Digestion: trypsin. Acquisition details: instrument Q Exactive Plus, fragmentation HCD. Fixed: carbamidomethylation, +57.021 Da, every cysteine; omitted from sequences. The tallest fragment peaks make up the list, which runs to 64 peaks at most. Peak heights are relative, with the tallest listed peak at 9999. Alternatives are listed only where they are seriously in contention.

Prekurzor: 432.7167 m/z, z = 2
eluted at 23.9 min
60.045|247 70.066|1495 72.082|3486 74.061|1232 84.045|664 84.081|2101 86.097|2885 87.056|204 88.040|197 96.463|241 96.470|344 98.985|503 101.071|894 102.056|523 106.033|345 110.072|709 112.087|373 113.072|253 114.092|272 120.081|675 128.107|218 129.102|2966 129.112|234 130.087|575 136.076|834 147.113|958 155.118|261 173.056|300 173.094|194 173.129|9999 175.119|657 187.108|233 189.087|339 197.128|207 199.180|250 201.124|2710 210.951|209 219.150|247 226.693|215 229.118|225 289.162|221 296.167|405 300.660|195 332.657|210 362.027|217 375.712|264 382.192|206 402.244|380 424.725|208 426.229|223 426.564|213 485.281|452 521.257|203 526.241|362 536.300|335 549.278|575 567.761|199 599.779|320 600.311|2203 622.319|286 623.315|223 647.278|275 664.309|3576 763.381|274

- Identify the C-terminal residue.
  Arginine (R)

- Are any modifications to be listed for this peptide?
  Yes, it bears oxidation on M4.

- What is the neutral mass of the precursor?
  Taking the proton mass 1.00728 off the m/z and then multiplying by 2 gives 863.419 Da.

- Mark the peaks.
  Imm-V = 72.082, a1 = 74.061, Imm-L/I = 86.097, Imm-N = 87.056, Imm-D = 88.040, Imm-R-NH3 = 112.087, Imm-R = 129.112, a2 = 173.129, y1 = 175.119, b2 = 201.124, y2 = 289.162, y5-CH4SO^2 = 300.660, y5^2 = 332.657, y6^2 = 382.192, y3 = 402.244, y4-CH4SO = 485.281, y4 = 549.278, y5-CH4SO = 600.311, y5-NH3 = 647.278, y5 = 664.309, y6 = 763.381

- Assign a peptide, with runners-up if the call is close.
  TVDM(ox)LNR
Assignment confidence: high, 99%

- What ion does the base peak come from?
  The signal at m/z 173.129 corresponds to a2, namely the first 2 residues (TV), charge 1+, minus CO.

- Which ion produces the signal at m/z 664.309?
  The ion observed at m/z 664.309 is y5. It represents the last 5 residues (DMLNR), charge 1+.

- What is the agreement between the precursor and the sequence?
  By calculation the m/z is 432.7158, which means an error of +2.0 ppm.

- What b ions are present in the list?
  b2.